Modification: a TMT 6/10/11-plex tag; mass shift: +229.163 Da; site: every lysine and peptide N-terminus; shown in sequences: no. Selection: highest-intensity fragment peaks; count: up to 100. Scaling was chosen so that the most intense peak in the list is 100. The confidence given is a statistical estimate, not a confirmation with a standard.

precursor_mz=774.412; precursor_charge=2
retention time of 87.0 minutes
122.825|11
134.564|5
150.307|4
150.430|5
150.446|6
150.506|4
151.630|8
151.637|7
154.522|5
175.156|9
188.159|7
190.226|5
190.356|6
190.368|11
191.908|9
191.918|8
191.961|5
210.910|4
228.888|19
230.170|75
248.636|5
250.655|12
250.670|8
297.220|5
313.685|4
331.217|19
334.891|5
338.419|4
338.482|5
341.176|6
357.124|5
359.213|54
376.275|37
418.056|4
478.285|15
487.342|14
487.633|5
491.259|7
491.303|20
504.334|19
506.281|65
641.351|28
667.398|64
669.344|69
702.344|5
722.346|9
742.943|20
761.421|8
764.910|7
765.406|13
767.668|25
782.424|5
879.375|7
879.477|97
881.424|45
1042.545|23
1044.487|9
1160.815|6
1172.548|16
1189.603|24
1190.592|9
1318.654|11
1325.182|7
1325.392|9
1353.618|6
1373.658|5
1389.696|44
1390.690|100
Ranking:
1) EFYPDYQK: almost certain, 99%
Mods: only the fixed ones; Monoisotopic mass: 1546.8073 Da; Intensity explained: 56%; Species: Lacticaseibacillus rhamnosus; Observed mass: 1546.809 Da; Stretches of unproven order: none
Annotated peaks:
| m/z | ion |
|---|---|
| 230.170 | intact tag |
| 331.217 | a1 |
| 359.213 | b1 |
| 376.275 | y1 |
| 478.285 | a2 |
| 504.334 | y2 |
| 506.281 | b2 |
| 641.351 | a3 |
| 667.398 | y3 |
| 669.344 | b3 |
| 765.406 | prec-18(2+) |
| 782.424 | y4 |
| 879.477 | y5 |
| 881.424 | b5 |
| 1042.545 | y6 |
| 1044.487 | b6 |
| 1172.548 | b7 |
| 1189.603 | y7 |

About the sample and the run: Species sampled: Lacticaseibacillus rhamnosus. Vesicles lysed in 8 M urea, reduced with DTT, alkylated with iodoacetamide, trypsin digested, C18 desalted, TMT 6-plex labelled and pooled; nano-LC on PepMap C18 50 cm, 180 min gradient, Orbitrap Exploris 480. Sample conditions: strain: BS-Pro-8 (KCTC 15876BP); material: bacterial vesicles (extracellular vesicles and cell-derived vesicles, pooled); method: TMT 6-plex, nano-LC C18, Orbitrap Exploris 480; tmt channels: extracellular vesicles and cell-derived vesicles. The peptides come from proteins digested with trypsin. Fragmented by HCD.